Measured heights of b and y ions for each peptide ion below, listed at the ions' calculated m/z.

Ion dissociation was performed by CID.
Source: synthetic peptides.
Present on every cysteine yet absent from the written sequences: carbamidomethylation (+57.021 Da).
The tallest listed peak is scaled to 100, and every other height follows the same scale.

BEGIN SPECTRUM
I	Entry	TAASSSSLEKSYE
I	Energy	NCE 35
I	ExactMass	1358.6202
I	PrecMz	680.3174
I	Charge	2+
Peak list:
	'244.129','11' = b3
	'311.124','45' = y2
	'331.161','9' = b4
	'398.156','15' = y3
	'418.193','6' = b5
	'481.743','2' = b10^2
	'505.225','9' = b6
	'515.240','6' = y9^2
	'525.259','17' = b11^2
	'526.251','47' = y4
	'558.756','4' = y10^2
	'592.257','9' = b7
	'594.275','48' = y11^2
	'606.791','60' = b12^2
	'629.794','8' = y12^2
	'655.293','57' = y5
	'705.341','11' = b8
	'768.377','34' = y6
	'834.384','25' = b9
	'855.409','39' = y7
	'942.441','42' = y8
	'962.479','35' = b10
	'1029.474','34' = y9
	'1049.511','100' = b11
	'1116.505','31' = y10
	'1187.543','27' = y11
	'1212.574','74' = b12
END SPECTRUM

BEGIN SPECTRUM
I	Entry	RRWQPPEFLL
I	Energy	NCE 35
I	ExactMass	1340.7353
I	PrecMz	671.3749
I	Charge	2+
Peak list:
	'245.186','5' = y2
	'313.210','6' = b2
	'362.704','2' = b5^2
	'392.254','2' = y3
	'411.230','9' = b6^2
	'475.751','100' = b7^2
	'499.289','5' = b3
	'549.286','43' = b8^2
	'593.324','6' = y9^2
	'605.828','42' = b9^2
	'618.350','6' = y5
	'627.347','26' = b4
	'715.403','67' = y6
	'724.400','2' = b5
	'950.495','2' = b7
	'1097.564','2' = b8
	'1185.641','2' = y9
END SPECTRUM

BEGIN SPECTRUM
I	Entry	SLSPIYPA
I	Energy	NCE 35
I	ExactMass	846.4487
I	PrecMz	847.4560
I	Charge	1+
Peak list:
	'350.171','4' = y3
	'498.292','3' = b5
	'560.308','20' = y5
	'647.340','8' = y6
	'661.356','100' = b6
	'758.408','14' = b7
END SPECTRUM